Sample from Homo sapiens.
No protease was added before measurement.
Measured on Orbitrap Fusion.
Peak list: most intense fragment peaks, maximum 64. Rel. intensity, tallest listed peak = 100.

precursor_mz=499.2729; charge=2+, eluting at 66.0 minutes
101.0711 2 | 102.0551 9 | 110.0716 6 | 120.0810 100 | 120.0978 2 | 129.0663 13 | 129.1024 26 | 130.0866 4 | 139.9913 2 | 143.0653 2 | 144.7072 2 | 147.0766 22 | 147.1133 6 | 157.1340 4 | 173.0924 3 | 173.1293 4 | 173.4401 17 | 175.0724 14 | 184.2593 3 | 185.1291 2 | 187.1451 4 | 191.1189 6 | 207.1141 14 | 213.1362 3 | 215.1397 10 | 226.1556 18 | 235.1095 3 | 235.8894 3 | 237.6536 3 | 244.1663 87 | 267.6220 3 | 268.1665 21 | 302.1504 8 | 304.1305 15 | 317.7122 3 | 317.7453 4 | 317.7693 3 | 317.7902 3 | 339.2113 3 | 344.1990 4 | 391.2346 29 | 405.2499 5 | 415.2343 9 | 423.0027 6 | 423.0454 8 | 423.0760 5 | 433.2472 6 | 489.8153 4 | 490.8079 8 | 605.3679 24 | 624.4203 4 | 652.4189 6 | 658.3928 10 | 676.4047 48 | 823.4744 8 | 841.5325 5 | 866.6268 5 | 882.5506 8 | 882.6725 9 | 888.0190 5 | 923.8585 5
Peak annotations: y1 147.1133, y2 244.1663, y3 391.2346, y5 605.3679, y6 676.4047, y7 823.4744, b2 175.0724, y1-H2O 129.1024, y1-NH3 130.0866, y2-H2O 226.1556, y6-H2O 658.3928, b3-H2O 304.1305, a2 147.0766, AT internal 173.0924, TL-CO internal 187.1451, SF-CO internal 207.1141, TL internal 215.1397, SF internal 235.1095, FATL internal 433.2472, Imm-F 120.0810
Best candidate: SSFATLFPK
Est. probability: 99%
Close rivals: none in contention
Modified residues: none
Calculated monoisotopic mass: 996.5280 Da
Precursor mass error: +3.2 ppm
Protein match: KRR1 small subunit processome component homolog (KRR1, Q13601)
Species: Homo sapiens
Neutral mass: 996.531 Da
Order not fixed by the main ion series: T5-L6